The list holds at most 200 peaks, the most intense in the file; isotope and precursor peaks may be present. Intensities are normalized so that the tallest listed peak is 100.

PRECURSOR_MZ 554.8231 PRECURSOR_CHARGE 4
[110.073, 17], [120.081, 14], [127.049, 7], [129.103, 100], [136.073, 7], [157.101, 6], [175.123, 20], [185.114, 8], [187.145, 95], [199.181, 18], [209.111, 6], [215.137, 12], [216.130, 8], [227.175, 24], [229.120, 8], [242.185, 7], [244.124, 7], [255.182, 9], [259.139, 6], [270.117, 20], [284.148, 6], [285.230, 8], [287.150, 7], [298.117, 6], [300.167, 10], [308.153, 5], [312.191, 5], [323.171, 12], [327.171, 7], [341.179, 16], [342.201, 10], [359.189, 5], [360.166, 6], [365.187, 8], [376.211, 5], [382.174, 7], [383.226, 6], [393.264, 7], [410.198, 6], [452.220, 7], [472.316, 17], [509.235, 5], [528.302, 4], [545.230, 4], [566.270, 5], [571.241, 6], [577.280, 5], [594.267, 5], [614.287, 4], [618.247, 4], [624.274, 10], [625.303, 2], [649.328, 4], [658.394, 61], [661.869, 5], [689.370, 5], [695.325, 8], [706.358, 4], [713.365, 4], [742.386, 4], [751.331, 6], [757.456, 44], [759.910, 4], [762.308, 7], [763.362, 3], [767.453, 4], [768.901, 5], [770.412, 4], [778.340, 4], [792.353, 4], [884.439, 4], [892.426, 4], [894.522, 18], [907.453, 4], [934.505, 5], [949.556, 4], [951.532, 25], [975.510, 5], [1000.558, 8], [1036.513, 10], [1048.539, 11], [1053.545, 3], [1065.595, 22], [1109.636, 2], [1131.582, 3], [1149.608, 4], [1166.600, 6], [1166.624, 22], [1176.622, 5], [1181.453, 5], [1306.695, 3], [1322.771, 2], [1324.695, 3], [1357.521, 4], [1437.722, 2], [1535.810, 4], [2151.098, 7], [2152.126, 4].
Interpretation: TLILIKPDGVTNGHVGEIIAR, very strong
PTMs: none
Monoisotopic mass: 2215.2689 Da
Matched intensity: 38%
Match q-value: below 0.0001
Organism: Corynebacterium glutamicum
Observed mass: 2215.263 Da
Assignments:
| m/z | ion |
|---|---|
| 472.316 | y4+ |
| 658.394 | y6+ |
| 757.456 | y7+ |
| 894.522 | y8+ |
| 951.532 | y9+ |
| 1065.595 | y10+ |
| 1166.624 | y11+ |
| 661.869 | y13++ |
| 1437.722 | y14+ |
| 215.137 | b2+ |
| 1322.771 | b13+ |
| 934.505 | y9-NH3+ |
| 1048.539 | y10-NH3+ |
| 1149.608 | y11-NH3+ |
| 187.145 | a2+ |
| 341.179 | int KPD |
| 110.073 | immonium H |

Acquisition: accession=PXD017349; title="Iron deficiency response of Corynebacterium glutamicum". Taxon: Corynebacterium glutamicum ATCC 13032. Recorded for this sample: strain: ATCC 13032; genotype: wild type; material: cells; medium: glucose minimal medium; time: late exponential phase; treatment: regular iron; dose: 36 µM iron. Digestion protease: trypsin. MS instrument: TripleTOF 6600.